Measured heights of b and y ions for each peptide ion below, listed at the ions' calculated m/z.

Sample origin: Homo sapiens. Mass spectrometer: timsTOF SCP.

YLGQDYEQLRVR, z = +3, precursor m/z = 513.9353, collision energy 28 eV
277.155 19 b_2
334.176 8 b_3
336.219 15 y_5^2
482.272 20 y_7^2
539.786 19 y_8^2
543.373 15 y_4
577.262 14 b_5
603.815 16 y_9^2
632.326 100 y_10^2
633.809 9 b_10^2
671.431 8 y_5
688.868 19 y_11^2
1078.564 7 y_8

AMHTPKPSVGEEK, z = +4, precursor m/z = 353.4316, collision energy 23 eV
231.613 100 y_4^2
340.144 75 b_3
373.190 75 y_7^2
382.200 68 b_7^2
405.198 21 y_3
425.716 83 b_8^2
441.191 79 b_4
462.219 66 y_4
538.244 45 b_5
666.339 59 b_6
745.373 24 y_7

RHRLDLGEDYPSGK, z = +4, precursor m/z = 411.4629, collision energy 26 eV
291.166 64 y_3
339.693 54 b_5^2
388.219 31 y_4
396.235 46 b_6^2
424.746 65 b_7^2
489.267 34 b_8^2
546.781 100 b_9^2
551.282 29 y_5
666.309 20 y_6

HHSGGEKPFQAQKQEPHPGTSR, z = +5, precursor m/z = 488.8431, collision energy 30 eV
259.140 16 y_5^2
262.151 12 y_2
275.125 28 b_2
303.125 16 b_6^2
327.670 16 y_6^2
362.157 10 b_3
363.199 12 y_3
376.196 22 y_7^2
415.699 12 b_8^2
419.179 9 b_4
420.220 63 y_4
440.717 13 y_8^2
476.200 10 b_5
489.233 16 b_9^2
504.746 16 y_9^2
517.273 100 y_5
553.262 12 b_10^2
568.794 14 y_10^2
605.243 24 b_6
632.823 4 y_11^2
652.810 1 b_12^2
654.332 11 y_6
668.342 10 y_12^2
716.858 18 b_13^2
732.371 14 y_13^2
733.338 9 b_7
751.385 19 y_7
805.905 15 y_14^2
830.390 14 b_8
845.408 5 b_15^2
854.432 7 y_15^2
880.427 7 y_8
1008.486 11 y_9
1039.501 10 b_19^2
1136.581 9 y_10

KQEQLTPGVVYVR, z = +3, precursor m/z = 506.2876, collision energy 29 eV
257.161 34 b_2
274.187 41 y_2
314.177 56 b_5^2
364.701 32 b_6^2
386.203 24 b_3
395.235 100 y_7^2
437.251 41 y_3
445.758 45 y_8^2
514.262 36 b_4
536.319 34 y_4
622.338 37 b_11^2
627.346 42 b_5
635.388 27 y_5
671.872 42 b_12^2
692.409 39 y_6
728.394 27 b_6
789.462 65 y_7
882.468 29 b_8
890.509 21 y_8

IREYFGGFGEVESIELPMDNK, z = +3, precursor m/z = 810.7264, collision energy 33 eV
261.156 12 y_2
270.192 10 b_2
359.184 11 y_6^2
376.183 15 y_3
399.235 8 b_3
412.208 6 b_7^2
423.705 8 y_7^2
480.247 2 y_8^2
485.743 1 b_8^2
507.223 11 y_4
514.253 17 b_9^2
523.763 16 y_9^2
562.298 11 b_4
578.775 34 b_10^2
588.284 16 y_10^2
604.276 100 y_5
628.309 21 b_11^2
637.818 12 y_11^2
692.830 36 b_12^2
702.340 14 y_12^2
709.367 17 b_5
717.360 40 y_6
730.851 10 y_13^2
736.346 21 b_13^2
766.388 5 b_6
792.888 12 b_14^2
823.410 6 b_7
832.895 12 y_15^2
846.403 36 y_7
857.410 29 b_15^2
913.952 8 b_16^2
934.940 1 y_17^2
959.487 8 y_8
962.478 10 b_17^2
970.478 11 b_8
1027.500 5 b_9
1046.519 9 y_9
1085.512 3 b_19^2
1142.533 5 b_20^2
1156.542 9 b_10
1175.561 14 y_10
1255.611 5 b_11
1274.630 9 y_11
1384.653 2 b_12
1471.685 2 b_13